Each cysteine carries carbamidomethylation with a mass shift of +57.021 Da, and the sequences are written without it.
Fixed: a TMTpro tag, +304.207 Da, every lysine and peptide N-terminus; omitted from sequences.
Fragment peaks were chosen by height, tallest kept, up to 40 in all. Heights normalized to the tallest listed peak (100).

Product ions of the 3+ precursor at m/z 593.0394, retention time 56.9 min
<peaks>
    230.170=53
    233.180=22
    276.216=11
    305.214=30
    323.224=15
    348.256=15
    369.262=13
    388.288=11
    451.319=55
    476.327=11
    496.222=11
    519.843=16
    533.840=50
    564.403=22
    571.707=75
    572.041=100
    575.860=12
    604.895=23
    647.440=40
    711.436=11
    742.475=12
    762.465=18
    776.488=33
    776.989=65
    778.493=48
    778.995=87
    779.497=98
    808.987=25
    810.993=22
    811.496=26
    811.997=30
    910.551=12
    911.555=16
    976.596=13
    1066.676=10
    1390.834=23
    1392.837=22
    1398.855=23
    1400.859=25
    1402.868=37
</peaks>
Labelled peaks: y1 +K 451.32, y2 +I 564.40, y3 +M[+15.9949] 711.44, b1++ +K 369.26, b3++ +TL 476.33, b4 +D 1066.68, b4++ 533.84, y3-CH4SO 647.44, y4-CH4SO 762.47, y6-CH4SO 976.60, parent-CH4SO+++ 571.71, cleaved tag 305.21, parent-CH4SO+++ isotope 572.04
Leading candidate: KTLDM[+15.9949]IK
Certainty: 90%
Runners-up: none
Chemical formula: C61[13C]21H144N12[15N]6O21S; Share of listed intensity explained: 36%; Cleavages seen: 5 of 6

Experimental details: The sample was obtained from Homo sapiens. Peptides were generated by digestion with trypsin. Fragment spectra were generated by HCD and measured on Orbitrap Exploris 480.